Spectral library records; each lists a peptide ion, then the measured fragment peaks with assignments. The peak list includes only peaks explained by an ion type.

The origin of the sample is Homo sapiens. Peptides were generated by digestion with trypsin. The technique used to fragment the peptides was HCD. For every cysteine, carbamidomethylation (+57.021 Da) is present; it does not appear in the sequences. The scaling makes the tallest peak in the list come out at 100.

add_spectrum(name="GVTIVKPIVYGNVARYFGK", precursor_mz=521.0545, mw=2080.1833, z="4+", ms2={147.113: (8, "y1"), 157.098: (23, "b2"), 183.150: (26, "internal-PI-CO"), 187.144: (71, "internal-TI-CO"), 204.135: (9, "y2"), 211.144: (26, "internal-PI"), 215.139: (36, "internal-TI"), 228.171: (18, "internal-VK"), 240.135: (6, "b3-H2O"), 258.144: (7, "b3"), 310.213: (18, "internal-PIV"), 325.225: (7, "internal-VKP"), 506.273: (17, "y9++"), 537.972: (7, "y14+++"), 587.802: (35, "y10++"), 637.335: (38, "y11++"), 642.374: (18, "y17+++"), 741.406: (38, "y6"), 742.406: (100, "y13++"), 806.451: (8, "y14++"), 840.477: (7, "y7"), 855.988: (7, "y15++"), 954.518: (9, "y8"), 1011.541: (29, "y9"), 1174.603: (37, "y10"), 1273.674: (10, "y11")})
Certainty: 99%

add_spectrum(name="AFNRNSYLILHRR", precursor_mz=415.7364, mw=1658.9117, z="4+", ms2={120.081: (63, "imm. F"), 136.076: (17, "imm. Y"), 175.119: (21, "y1"), 191.118: (36, "a2"), 291.185: (7, "y4++"), 347.727: (16, "y5++"), 404.269: (34, "y6++"), 451.251: (10, "y3-NH3"), 468.281: (8, "y3"), 481.276: (100, "y11+++"), 485.801: (16, "y7++"), 529.318: (8, "y8++"), 530.299: (59, "y12+++"), 531.772: (10, "b9-NH3++"), 564.337: (17, "y4-NH3"), 581.367: (7, "y4"), 586.342: (6, "y9++"), 586.840: (8, "y9++ 13C"), 677.420: (7, "y5-NH3")})
Certainty: 99%

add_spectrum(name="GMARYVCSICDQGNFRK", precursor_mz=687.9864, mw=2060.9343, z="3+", ms2={366.694: (21, "y6-NH3++"), 375.206: (13, "y6++"), 450.282: (6, "y3"), 512.734: (18, "y8++"), 564.329: (7, "y4"), 579.270: (6, "b5"), 621.350: (39, "y5"), 678.340: (31, "b6"), 682.314: (6, "p-NH3+++"), 732.381: (22, "y6-NH3"), 749.407: (44, "y6"), 838.373: (20, "b7"), 847.405: (8, "y7-NH3"), 864.433: (51, "y7"), 897.403: (17, "a8"), 907.393: (31, "b8-H2O"), 925.401: (81, "b8"), 1006.457: (6, "y8-H2O"), 1007.440: (21, "y8-NH3"), 1010.490: (30, "a9"), 1024.464: (100, "y8"), 1038.486: (48, "b9"), 1137.550: (10, "y9"), 1224.581: (9, "y10"), 1313.546: (24, "b11")})
Certainty: 99%

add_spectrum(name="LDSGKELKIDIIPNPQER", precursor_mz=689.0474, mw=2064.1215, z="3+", ms2={175.118: (11, "y1"), 201.122: (14, "a2"), 212.102: (7, "internal-PN"), 226.118: (6, "internal-PQ"), 229.117: (13, "b2"), 315.165: (8, "internal-GKE"), 370.686: (11, "y6++"), 529.271: (19, "y4"), 550.301: (9, "b10++"), 643.312: (8, "y5"), 722.361: (5, "y6-H2O"), 740.364: (100, "y6"), 853.449: (7, "y7"), 871.488: (8, "b8"), 984.565: (8, "b9"), 1063.546: (8, "y9-H2O"), 1081.560: (8, "y9"), 1099.594: (7, "b10")})
Certainty: 99%